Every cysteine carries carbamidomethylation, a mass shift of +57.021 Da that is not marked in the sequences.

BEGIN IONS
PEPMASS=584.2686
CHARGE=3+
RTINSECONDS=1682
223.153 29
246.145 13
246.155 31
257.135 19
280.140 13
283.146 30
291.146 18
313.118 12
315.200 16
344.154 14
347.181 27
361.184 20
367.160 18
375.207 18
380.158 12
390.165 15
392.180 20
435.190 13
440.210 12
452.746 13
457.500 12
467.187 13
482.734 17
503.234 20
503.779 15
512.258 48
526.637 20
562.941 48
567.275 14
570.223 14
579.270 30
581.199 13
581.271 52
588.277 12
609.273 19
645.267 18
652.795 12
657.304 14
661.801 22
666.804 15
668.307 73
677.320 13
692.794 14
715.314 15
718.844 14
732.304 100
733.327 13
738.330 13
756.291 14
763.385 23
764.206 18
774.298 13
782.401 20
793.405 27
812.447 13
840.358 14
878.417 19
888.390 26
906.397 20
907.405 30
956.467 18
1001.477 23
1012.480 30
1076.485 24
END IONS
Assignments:
m/z 246.155: y2 +AR
m/z 361.184: y3 +D
m/z 645.267: y5 +HM[Oxidation]
m/z 732.304: y6 +S
m/z 1076.485: y10
m/z 512.258: b4
m/z 906.397: b8
m/z 344.154: y3-NH3
m/z 668.307: y6-CH4SO
m/z 1012.480: y10-CH4SO
m/z 347.181: b3-H2O
m/z 657.304: b5-H2O
m/z 715.314: b6-NH3
m/z 888.390: b8-H2O
m/z 1001.477: b9-H2O
m/z 223.153: a2
Candidate peptides:
- HLNFYGSSLSHM[Oxidation]DAR 99%
Monoisotopic mass: 1749.7893 Da
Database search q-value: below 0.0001
Organism: Bos taurus
Order not shown by the fragments: H1-F4, G6-S8, H11-M12, A14-R15

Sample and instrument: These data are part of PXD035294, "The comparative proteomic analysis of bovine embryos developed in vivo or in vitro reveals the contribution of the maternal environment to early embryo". organism=Bos taurus. Sample conditions: material: pool of 4 embryos; time: 8-12 cell stage. Digestion enzyme: trypsin. The mass spectrometer used for acquisition was timsTOF.